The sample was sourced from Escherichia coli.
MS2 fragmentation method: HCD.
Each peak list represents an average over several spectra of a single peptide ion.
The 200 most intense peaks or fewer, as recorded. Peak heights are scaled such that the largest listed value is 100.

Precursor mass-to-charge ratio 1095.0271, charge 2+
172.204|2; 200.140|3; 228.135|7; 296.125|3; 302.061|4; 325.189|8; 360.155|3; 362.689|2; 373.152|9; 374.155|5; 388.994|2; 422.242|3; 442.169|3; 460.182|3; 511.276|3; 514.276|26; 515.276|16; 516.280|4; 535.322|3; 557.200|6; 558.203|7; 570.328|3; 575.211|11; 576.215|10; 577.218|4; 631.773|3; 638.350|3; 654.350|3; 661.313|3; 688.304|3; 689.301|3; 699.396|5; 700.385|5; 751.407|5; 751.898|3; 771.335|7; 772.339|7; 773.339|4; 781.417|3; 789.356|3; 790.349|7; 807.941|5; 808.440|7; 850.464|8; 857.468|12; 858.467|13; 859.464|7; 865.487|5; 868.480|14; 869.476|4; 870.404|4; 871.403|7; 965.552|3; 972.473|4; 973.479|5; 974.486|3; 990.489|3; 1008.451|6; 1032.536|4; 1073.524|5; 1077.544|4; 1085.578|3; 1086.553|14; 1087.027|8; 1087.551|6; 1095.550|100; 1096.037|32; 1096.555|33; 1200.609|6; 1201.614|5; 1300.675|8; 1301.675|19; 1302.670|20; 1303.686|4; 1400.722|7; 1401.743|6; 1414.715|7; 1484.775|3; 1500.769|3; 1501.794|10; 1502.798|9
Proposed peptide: Q[Gln->pyro-Glu]FNSDITVTN[Deamidated]LDGTGKPANGR
Probability correct: 0.98
Not ruled out: none close
Calculated monoisotopic mass: 2188.0396 Da
Matched intensity: 46%
Bonds covered: 12 of 20
Peak identities: 514.276 (y5); 699.396 (y7); 857.468 (y9); 972.473 (y10); 1085.578 (y11); 1200.609 (y12); 1301.675 (y13); 1400.722 (y14); 1501.794 (y15); 751.407 (y15++); 807.941 (y16++); 373.152 (b3); 460.182 (b4); 575.211 (b5); 688.304 (b6); 789.356 (b7); 1484.775 (y15-NH3); 442.169 (b4-H2O); 557.200 (b5-H2O); 558.203 (b5-NH3); 771.335 (b7-H2O); 772.339 (b7-NH3); 870.404 (b8-H2O); 871.403 (b8-NH3); 1086.553 (precursor-NH3++); 374.155 (b3 isotope); 515.276 (y5 isotope); 516.280 (y5 2nd isotope); 751.898 (y15++ isotope); 773.339 (b7-NH3 isotope); 808.440 (y16++ isotope); 858.467 (y9 isotope); 859.464 (y9 2nd isotope); 1201.614 (y12 isotope); 1302.670 (y13 isotope); 1303.686 (y13 2nd isotope); 1401.743 (y14 isotope); 1502.798 (y15 isotope)